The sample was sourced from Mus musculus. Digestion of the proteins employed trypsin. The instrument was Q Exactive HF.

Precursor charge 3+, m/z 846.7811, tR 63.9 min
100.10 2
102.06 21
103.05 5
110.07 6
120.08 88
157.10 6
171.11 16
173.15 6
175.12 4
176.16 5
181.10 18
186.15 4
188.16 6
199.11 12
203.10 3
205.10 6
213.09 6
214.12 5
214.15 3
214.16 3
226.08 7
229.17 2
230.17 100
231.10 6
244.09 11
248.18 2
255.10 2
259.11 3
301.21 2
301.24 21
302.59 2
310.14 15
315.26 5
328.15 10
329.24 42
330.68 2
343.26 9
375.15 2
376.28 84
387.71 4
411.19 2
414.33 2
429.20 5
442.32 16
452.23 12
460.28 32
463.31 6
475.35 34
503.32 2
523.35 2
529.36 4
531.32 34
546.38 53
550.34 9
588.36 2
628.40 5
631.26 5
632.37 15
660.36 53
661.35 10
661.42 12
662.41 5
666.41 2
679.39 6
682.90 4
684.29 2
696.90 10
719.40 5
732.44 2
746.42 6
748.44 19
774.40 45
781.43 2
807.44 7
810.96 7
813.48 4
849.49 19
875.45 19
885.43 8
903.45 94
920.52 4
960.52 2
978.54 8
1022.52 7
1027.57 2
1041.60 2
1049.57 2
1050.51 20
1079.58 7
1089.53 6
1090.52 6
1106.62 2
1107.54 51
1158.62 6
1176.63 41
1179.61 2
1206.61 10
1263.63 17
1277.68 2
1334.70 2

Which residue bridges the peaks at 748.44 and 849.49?
gap=101.05; residue=threonine (T); residue mass=101.05

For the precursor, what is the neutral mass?
Computed: 2537.321 Da. Method: (m/z − 1.00728) × 3.

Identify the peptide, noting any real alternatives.
[TMT6plex]-VMAENEFGVGVPTETSDAVK[TMT6plex], probability 0.99

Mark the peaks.
102.06  imm. E
120.08  imm. F
157.10  internal GV
171.11  internal AV
181.10  internal PT-H2O
199.11  internal PT
203.10  internal TE-CO
205.10  internal FG
213.09  internal TE-H2O
214.12  internal GVG
226.08  internal EN-H2O
230.17  intact tag
231.10  internal TE
244.09  internal EN
301.24  a1+
310.14  internal PTE-H2O
328.15  internal PTE
329.24  b1+
375.15  internal TSDA
376.28  y1+
429.20  internal PTET
460.28  b2+
475.35  y2+
503.32  a3+
529.36  y3-NH3+
531.32  b3+
546.38  y3+
631.26  internal PTETSD
660.36  b4+
748.44  y5+
774.40  b5+
849.49  y6+
875.45  a6+
885.43  b6-H2O+
903.45  b6+
960.52  y7-H2O+
978.54  y7+
1022.52  a7+
1050.51  b7+
1079.58  y8+
1089.53  b8-H2O+
1090.52  b8-NH3+
1107.54  b8+
1158.62  y9-H2O+
1176.63  y9+
1206.61  b9+
1263.63  b10+
Likely also present: [TMT6plex]-VLWYK[TMT6plex]DEVEIQESSK[TMT6plex]/3 at m/z 847.48, with b2+ 442.32, y2+ 463.31, y3+ 550.34, b3+ 628.40, y4+ 679.39, y5+ 807.44, y6+ 920.52, y7+ 1049.57, y9+ 1277.68